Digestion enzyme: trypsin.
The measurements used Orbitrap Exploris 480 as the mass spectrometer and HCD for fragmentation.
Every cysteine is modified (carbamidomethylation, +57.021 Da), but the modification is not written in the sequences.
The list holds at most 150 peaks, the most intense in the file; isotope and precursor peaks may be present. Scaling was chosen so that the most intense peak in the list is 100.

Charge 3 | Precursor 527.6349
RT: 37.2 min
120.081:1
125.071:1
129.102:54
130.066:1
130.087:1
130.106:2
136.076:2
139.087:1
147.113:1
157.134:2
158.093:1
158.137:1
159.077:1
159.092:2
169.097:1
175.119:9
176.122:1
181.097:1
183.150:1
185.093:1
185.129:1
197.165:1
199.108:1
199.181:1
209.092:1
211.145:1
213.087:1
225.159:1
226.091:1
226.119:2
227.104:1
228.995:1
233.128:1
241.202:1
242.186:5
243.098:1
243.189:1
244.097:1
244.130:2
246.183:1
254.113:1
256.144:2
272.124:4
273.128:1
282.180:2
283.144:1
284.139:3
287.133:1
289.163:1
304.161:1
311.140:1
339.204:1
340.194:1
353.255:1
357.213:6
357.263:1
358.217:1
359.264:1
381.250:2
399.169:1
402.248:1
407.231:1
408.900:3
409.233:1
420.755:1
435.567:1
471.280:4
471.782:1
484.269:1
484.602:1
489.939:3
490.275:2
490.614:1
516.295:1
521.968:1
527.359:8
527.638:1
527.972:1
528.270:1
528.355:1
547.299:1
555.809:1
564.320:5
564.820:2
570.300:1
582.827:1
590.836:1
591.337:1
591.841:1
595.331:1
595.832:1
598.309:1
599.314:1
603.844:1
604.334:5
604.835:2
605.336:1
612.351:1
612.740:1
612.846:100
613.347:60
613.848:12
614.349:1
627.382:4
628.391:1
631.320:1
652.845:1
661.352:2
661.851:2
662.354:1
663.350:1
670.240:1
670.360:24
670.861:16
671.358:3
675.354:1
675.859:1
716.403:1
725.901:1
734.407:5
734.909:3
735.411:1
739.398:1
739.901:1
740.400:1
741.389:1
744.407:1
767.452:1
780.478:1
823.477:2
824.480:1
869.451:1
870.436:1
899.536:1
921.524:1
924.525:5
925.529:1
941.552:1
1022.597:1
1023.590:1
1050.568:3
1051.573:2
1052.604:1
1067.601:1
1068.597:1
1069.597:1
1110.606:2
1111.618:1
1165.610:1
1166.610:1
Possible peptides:
* LKDPWTGRPLLER (confidence 99%)
Modified residues: none; Molecular formula: C72H117N21O19; Monoisotopic mass: 1579.8835 Da; Share of listed intensity explained: 71%; Cleavages seen: 10 of 12; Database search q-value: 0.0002; Order not shown by the fragments: G7-R8, P9-L10
Peaks accounted for: 612.85 y10^2, 613.35 y10^2 isotope, 670.36 y11^2, 670.86 y11^2 isotope, 613.85 y10^2 2nd isotope, 175.12 y1, 357.21 b3, 734.41 y12^2, 564.32 y9^2, 924.53 y8-NH3, 242.19 b2, 604.33 y10-NH3^2, 627.38 y5, 471.28 y8^2, 734.91 y12^2 isotope, 408.90 y10^3, 671.36 y11^2 2nd isotope, 489.94 y12^3, 284.14 internal-PW, 661.85 y11-NH3^2, 604.84 y10-NH3^2 isotope, 490.28 y12^3 isotope, 564.82 y9^2 isotope, 159.09 imm. W, 661.35 y11-H2O^2, 244.13 internal-KD, 256.14 internal-PW-CO, 823.48 y7-NH3, 1110.61 y9-NH3, 409.23 y10^3 isotope, 225.16 b2-NH3, 925.53 y8-NH3 isotope, 598.31 internal-PWTGR, 603.84 y10-H2O^2, 471.78 y8^2 isotope, 628.39 y5 isotope, 185.09 internal-DP-CO, 662.35 y11-NH3^2 isotope, 735.41 y12^2 2nd isotope, 1111.62 y9-NH3 isotope, 339.20 b3-H2O, 358.22 b3 isotope, 420.76 y7^2, 213.09 internal-DP, 555.81 y9-NH3^2, 725.90 y12-NH3^2, 824.48 y7-NH3 isotope, 527.64 prec^3, 243.19 b2 isotope, 605.34 y10-NH3^2 2nd isotope, 176.12 y1 isotope, 158.09 y1-NH3, 490.61 y12^3 2nd isotope, 304.16 y2, 614.35 y10^2 3rd isotope, 183.15 internal-PL-CO, 399.17 internal-DPW, 599.31 internal-PWTGR isotope, 527.97 prec^3 isotope, 159.08 internal-TG, 741.39 b6, 211.15 internal-PL, 287.13 y2-NH3, 582.83 b10^2, 941.55 y8